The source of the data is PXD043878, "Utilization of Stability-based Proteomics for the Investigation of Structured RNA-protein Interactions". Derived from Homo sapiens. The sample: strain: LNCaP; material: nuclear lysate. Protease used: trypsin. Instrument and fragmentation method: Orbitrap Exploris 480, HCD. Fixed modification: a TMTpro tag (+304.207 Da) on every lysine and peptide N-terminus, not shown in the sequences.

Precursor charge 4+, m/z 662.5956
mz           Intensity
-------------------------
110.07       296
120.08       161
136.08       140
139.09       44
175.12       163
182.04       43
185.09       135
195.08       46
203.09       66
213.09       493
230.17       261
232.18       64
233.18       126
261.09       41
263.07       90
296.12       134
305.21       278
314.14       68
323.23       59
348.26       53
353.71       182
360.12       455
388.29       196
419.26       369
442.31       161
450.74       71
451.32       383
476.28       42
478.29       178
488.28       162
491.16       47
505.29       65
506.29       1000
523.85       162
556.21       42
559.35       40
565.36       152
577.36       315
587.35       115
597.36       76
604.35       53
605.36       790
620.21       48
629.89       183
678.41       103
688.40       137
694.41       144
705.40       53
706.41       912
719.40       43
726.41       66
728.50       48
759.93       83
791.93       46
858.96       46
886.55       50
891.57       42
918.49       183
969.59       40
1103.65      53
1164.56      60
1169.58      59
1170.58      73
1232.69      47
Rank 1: NSVTPDM[+15.9949]MEEM[+15.9949]YKK
Assignment confidence: 90%
Alternative assignments: NSVTPDMM[+15.9949]EEM[+15.9949]YKK (10%)
These differ only in where the modification sits.
Modifications: oxidation on M7 and oxidation on M11
Monoisotopic mass: 2646.3525 Da
Error: +0.3 ppm
Bonds covered: 11 of 13
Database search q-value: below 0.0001
Species: Homo sapiens
Precursor neutral mass: 2646.353 Da
Assigned peaks (top candidate): imm Y = 136.08 | internal-PD-CO = 185.09 | internal-PD = 213.09 | internal-ME = 261.09 | internal-DM[+15.9949] = 263.07 | internal-TPD-H2O = 296.12 | whole tag = 305.21 | internal-TPD = 314.14 | internal-PDM[+15.9949] = 360.12 | b1 = 419.26 | y2^2 = 442.31 | y1 = 451.32 | a2 = 478.29 | b2-H2O = 488.28 | internal-PDM[+15.9949]M = 491.16 | b2 = 506.29 | y3^2 = 523.85 | y4-CH4SO^2 = 565.36 | a3 = 577.36 | b3-H2O = 587.35 | y4^2 = 597.36 | b3 = 605.36 | internal-PDM[+15.9949]ME = 620.21 | a4 = 678.41 | b4-H2O = 688.40 | y6-CH4SO^2 = 694.41 | b4 = 706.41 | y6^2 = 726.41 | y7-CH4SO^2 = 759.93 | y7^2 = 791.93 | b6 = 918.49